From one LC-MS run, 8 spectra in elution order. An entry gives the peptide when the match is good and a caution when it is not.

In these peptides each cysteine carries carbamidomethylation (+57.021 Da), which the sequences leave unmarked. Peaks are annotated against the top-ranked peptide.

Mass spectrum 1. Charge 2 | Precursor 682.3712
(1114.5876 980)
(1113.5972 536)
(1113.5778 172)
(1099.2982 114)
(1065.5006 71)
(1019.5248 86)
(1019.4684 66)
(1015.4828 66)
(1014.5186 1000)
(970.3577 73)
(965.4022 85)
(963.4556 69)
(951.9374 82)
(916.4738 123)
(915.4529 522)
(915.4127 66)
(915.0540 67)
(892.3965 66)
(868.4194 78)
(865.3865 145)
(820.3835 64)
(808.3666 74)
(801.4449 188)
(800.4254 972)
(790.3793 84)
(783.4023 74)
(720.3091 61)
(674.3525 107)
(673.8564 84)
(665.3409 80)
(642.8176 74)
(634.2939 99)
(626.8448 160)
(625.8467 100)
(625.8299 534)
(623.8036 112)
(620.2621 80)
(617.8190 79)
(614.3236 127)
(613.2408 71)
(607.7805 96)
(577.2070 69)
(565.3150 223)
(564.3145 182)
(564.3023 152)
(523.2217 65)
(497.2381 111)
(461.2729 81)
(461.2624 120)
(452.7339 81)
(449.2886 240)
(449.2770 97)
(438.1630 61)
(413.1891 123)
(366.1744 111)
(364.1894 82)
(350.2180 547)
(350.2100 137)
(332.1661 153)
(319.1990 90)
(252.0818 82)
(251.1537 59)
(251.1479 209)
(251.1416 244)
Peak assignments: y4 at 461.2729, y7 +PNQ at 800.4254, y8 +D at 915.4529, y9 +V at 1014.5186, y10 +V at 1113.5972, y11++ +H at 625.8299, b2 +IH at 251.1479, b3 +V at 350.2180, b4 +V at 449.2886, b5 +D at 564.3145, y7-NH3 at 783.4023, p-NH3++ at 673.8564, p-NH3++ 13C at 674.3525
Suggested sequence: IHVVDPNQNSLK
Certainty: high
Modifications: none; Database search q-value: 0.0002; Species: Candidatus Lokiarchaeum

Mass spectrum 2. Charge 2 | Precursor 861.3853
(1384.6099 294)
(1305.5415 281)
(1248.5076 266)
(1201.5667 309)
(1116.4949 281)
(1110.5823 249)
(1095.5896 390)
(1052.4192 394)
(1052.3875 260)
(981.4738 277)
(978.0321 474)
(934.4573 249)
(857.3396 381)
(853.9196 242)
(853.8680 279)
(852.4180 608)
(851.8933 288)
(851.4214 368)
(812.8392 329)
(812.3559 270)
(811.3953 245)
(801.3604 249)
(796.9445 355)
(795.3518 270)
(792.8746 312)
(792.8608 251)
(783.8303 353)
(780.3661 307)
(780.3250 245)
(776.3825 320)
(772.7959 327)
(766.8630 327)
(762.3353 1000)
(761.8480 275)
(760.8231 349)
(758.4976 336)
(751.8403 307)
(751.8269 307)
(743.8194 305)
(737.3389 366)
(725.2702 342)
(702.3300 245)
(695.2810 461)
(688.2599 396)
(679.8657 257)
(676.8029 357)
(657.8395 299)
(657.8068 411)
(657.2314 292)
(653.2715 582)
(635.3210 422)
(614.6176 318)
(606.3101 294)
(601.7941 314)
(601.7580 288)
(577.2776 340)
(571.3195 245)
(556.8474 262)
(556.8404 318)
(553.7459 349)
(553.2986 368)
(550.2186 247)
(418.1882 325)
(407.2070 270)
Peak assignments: y6 at 606.3101, y9 +VEF at 981.4738, y12 +CEN at 1384.6099, b9 at 1116.4949, b12++ +ASD at 695.2810, b9-NH3++ at 550.2186
Suggested sequence: ISHCENVEFASDVSK
Certainty: fairly high
Modifications: only the fixed ones; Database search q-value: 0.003; Species: Candidatus Lokiarchaeum

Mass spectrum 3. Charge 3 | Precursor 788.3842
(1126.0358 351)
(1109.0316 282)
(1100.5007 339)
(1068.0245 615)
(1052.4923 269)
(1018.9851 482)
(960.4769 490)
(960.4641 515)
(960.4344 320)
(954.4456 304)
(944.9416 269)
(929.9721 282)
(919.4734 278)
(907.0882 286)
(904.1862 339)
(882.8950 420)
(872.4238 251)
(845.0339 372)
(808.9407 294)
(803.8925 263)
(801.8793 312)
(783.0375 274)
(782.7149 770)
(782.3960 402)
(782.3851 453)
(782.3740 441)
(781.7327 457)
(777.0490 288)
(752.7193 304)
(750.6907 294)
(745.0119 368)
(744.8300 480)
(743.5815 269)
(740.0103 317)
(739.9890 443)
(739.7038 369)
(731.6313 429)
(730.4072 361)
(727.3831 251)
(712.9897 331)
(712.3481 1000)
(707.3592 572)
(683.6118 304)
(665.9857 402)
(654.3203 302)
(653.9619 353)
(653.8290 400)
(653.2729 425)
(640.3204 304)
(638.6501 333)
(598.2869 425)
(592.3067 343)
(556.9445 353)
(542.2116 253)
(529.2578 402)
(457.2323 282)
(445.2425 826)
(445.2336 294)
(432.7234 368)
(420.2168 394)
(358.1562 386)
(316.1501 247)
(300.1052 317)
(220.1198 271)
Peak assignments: y4 at 445.2425, y5 +F at 592.3067, y9++ at 529.2578, y18++ at 1068.0245, y19+++ +D at 750.6907, b4 at 457.2323, b11++ at 653.8290, b19++ at 1109.0316, y6-NH3 at 712.3481, y7-H2O++ at 420.2168, b19-NH3++ at 1100.5007, p-H2O+++ at 782.3851, p-NH3+++ at 782.7149
Suggested sequence: IDVEEALRENHAEQHFPSNK
Certainty: fairly high
Modifications: none; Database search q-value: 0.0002; Species: Candidatus Lokiarchaeum

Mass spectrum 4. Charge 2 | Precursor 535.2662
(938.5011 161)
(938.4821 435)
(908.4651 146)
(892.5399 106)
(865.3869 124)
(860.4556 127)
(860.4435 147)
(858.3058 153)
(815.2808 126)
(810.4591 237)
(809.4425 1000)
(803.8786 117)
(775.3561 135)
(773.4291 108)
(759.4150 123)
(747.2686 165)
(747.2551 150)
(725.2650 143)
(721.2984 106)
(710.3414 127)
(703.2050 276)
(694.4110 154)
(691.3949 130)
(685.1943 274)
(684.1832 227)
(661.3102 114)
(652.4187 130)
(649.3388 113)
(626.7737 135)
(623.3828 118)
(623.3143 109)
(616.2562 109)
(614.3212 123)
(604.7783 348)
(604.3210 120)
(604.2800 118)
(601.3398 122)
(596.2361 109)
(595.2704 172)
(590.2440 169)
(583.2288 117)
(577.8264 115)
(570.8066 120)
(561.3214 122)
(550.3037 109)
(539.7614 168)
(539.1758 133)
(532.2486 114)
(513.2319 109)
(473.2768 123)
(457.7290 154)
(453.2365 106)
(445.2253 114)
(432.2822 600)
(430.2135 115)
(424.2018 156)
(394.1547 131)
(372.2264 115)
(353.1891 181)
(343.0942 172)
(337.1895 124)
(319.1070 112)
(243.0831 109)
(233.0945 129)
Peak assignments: y4 at 432.2822, y6 +YV at 694.4110, y7 +D at 809.4425, y8 +E at 938.4821, b4 at 539.1758, b2-H2O at 243.0831, a2 at 233.0945
Suggested sequence: MEDYVTALK
Certainty: high
Modifications: none; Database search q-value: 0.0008; Species: Candidatus Lokiarchaeum

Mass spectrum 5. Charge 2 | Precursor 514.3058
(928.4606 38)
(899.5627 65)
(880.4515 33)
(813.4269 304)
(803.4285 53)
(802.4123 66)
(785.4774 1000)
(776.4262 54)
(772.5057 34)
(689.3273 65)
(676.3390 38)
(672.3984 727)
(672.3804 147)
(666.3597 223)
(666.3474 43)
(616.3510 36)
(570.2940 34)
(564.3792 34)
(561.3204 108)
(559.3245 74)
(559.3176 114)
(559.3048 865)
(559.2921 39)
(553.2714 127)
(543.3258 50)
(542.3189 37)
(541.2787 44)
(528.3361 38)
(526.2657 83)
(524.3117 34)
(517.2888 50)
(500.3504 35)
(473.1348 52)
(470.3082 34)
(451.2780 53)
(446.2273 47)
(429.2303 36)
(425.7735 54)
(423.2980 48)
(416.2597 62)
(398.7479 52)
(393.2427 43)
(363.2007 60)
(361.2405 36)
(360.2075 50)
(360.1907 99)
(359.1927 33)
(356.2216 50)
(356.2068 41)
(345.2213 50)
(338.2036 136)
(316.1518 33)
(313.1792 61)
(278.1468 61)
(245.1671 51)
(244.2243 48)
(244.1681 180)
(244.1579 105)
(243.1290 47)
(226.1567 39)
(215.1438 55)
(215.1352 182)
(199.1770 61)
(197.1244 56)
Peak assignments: y2 +PK at 244.1681, y3 +D at 359.1927, y4 +S at 446.2273, y5 +I at 559.3048, y6 +I at 672.3984, y7 +L at 785.4774, y7++ at 393.2427, b3 +EIL at 356.2216, y2-H2O at 226.1567, b3-H2O at 338.2036, b5-H2O at 564.3792, a2 at 215.1352, internal ISD at 316.1518
Suggested sequence: EILIISDPK
Certainty: high
Modifications: none; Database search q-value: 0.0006; Species: Candidatus Lokiarchaeum

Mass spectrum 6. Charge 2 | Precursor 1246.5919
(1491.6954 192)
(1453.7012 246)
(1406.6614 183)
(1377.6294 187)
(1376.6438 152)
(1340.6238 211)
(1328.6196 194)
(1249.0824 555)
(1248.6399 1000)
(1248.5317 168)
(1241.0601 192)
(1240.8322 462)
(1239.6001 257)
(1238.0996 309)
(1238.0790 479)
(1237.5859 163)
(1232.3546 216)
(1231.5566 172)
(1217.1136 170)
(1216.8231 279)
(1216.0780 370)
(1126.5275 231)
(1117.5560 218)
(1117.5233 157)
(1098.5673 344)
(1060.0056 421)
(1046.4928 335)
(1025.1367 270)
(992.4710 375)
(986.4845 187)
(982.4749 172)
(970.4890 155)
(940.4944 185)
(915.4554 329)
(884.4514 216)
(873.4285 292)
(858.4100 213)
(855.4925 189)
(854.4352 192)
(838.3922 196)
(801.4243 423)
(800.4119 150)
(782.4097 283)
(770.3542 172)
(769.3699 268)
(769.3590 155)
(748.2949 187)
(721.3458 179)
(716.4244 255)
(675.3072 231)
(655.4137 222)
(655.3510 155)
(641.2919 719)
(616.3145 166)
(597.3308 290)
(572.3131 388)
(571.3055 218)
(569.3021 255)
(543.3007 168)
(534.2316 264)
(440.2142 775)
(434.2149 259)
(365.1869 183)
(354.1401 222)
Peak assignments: y3 +AM(+15.99)K at 365.1869, y5 +FE at 641.2919, y6 +Q at 769.3590, b5 at 571.3055, b7 +TQ at 800.4119, b8 +D at 915.4554, b9 +A at 986.4845, b13 at 1376.6438, y19-NH3++ at 1060.0056, b4-H2O at 440.2142, b7-H2O at 782.4097, b11-H2O at 1126.5275, p-H2O++ at 1237.5859, p-NH3++ at 1238.0790
Suggested sequence: IDQTLTQDATGTMAYLQFEAM(+15.99)K
Certainty: fairly high
Modifications: oxidation on M21; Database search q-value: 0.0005; Species: Candidatus Lokiarchaeum

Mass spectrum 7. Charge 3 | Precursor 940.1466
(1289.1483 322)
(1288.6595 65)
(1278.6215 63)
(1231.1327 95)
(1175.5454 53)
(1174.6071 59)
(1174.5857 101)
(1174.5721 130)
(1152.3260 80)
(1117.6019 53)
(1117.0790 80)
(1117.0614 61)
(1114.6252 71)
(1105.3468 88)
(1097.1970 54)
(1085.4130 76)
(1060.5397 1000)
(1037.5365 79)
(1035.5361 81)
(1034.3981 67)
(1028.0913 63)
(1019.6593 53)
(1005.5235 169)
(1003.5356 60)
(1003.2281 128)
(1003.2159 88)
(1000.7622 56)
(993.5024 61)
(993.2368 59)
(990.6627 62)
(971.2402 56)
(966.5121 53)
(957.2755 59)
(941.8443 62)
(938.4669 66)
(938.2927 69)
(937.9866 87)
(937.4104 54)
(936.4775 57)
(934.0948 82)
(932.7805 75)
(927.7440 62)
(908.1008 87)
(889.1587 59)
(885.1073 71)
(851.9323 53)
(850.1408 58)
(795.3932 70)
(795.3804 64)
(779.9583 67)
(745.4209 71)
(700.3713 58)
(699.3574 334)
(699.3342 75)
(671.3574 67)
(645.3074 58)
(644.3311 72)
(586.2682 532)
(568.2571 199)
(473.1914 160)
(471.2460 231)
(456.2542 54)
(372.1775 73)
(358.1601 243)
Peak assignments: y7 at 745.4209, y20++ at 1060.5397, y21++ +I at 1117.0790, y22++ +D at 1174.5857, y23++ +I at 1231.1327, y24++ +D at 1288.6595, b3 +LED at 358.1601, b4 +I at 471.2460, b5 +D at 586.2682, b6 +I at 699.3574, b5-H2O at 568.2571, a6 at 671.3574, internal EDID at 473.1914
Suggested sequence: LEDIDIPDDFANSFIGPTIGNEGIKK
Certainty: low

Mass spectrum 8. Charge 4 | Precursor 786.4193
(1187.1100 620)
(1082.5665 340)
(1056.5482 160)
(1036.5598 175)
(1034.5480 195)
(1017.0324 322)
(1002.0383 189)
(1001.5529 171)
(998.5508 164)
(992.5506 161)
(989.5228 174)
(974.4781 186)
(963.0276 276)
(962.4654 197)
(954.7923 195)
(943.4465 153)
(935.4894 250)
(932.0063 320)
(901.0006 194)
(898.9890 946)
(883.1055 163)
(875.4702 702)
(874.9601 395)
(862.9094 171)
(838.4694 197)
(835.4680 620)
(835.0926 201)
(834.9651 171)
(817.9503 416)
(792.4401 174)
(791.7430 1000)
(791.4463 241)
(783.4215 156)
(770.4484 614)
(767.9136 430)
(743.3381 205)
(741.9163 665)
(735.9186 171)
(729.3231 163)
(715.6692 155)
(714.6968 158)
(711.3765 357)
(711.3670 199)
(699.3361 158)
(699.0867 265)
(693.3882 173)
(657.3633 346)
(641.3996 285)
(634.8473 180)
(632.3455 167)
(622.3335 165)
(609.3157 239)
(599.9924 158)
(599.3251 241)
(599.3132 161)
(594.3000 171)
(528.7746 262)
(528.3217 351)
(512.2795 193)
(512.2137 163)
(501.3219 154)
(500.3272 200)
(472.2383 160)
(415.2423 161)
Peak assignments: y12++ at 711.3765, y13++ +L at 767.9136, y13+++ at 512.2795, y15++ +DV at 874.9601, y18++ +GNI at 1017.0324, y21++ +PNE at 1187.1100, y21+++ at 791.7430, b4 at 415.2423, b5 +L at 528.3217, b6 +L at 641.3996, b7 +E at 770.4484, a5 at 500.3272, internal PNEGN at 512.2137
Suggested sequence: MILGLLEPNEGNIDVLGLHPERDEVELK
Certainty: fairly high
Modifications: none; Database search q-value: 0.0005; Species: Candidatus Lokiarchaeum

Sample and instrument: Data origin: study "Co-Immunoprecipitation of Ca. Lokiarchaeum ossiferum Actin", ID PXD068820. Sample origin: Candidatus Lokiarchaeum ossiferum. Sample conditions: material: formaldehyde-crosslinked cell lysate; treatment: IgG beads (control); extract: immunoprecipitation, on-bead digest. Proteins were subjected to digestion with trypsin. Source instrument: timsTOF HT.